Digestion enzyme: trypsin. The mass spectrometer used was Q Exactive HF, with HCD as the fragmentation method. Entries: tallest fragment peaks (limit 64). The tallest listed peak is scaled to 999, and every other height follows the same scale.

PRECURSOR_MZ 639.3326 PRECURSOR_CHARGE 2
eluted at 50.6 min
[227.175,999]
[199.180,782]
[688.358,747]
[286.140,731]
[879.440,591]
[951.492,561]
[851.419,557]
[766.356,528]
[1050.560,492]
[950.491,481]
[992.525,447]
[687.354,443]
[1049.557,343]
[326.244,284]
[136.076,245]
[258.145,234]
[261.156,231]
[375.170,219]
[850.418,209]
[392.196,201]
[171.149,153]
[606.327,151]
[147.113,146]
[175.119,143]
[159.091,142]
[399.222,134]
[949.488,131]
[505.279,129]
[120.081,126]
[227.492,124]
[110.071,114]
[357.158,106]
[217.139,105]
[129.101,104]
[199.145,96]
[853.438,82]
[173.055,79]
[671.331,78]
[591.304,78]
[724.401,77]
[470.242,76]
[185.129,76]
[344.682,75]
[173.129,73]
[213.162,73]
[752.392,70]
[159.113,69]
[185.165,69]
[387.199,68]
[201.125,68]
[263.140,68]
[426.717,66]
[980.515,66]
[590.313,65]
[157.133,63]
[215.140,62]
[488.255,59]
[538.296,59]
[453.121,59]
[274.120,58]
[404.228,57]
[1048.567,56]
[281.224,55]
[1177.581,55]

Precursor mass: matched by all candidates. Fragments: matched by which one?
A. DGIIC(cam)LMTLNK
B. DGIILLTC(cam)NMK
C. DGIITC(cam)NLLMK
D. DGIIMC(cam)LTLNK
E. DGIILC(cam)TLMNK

DGIILC(cam)TLMNK (E).

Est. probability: 99%
Peak annotations: y1 (147.113); y2 (261.156); y3 (392.196); y4 (505.279); y5 (606.327); y6 (766.356); y7 (879.440); y8 (992.525); b2 (173.055); b3 (286.140); b4 (399.222); y1-H2O (129.101); y3-NH3 (375.170); y4-NH3 (488.255); a3 (258.145)
Likely interfering peptide: LLVVYPWTQR (2+), giving y1 (175.119); b2 (227.175); b3 (326.244); y3 (404.228); y5 (687.354); y6 (850.418); y7 (949.488)